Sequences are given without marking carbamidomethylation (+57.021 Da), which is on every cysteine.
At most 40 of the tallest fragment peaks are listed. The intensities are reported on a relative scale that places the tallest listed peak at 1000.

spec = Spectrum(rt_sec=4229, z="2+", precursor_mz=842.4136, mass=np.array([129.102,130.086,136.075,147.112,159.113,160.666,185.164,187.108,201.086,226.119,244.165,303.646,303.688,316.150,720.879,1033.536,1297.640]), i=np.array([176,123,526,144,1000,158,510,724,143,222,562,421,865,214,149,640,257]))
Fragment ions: 147.112 -> y1, 1033.536 -> y9, 1297.640 -> y11, 187.108 -> b2, 316.150 -> b3, 129.102 -> y1-H2O, 130.086 -> y1-NH3, 159.113 -> a2, 201.086 -> int(EA), 136.075 -> imm. Y
Call: SVEATYDQSIQLMAK
Est. probability: 90%
Mods: none
Molecular formula: C72H118N18O26S
Precursor mass error: -3.5 ppm
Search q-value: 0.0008
Protein's organism: Streptococcus mutans
Stretches of unproven order: S1-V2, T5-Y6, D7-A14

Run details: This one is from Streptococcus mutans serotype C. The digest was prepared with trypsin. Spectra from Q Exactive HF.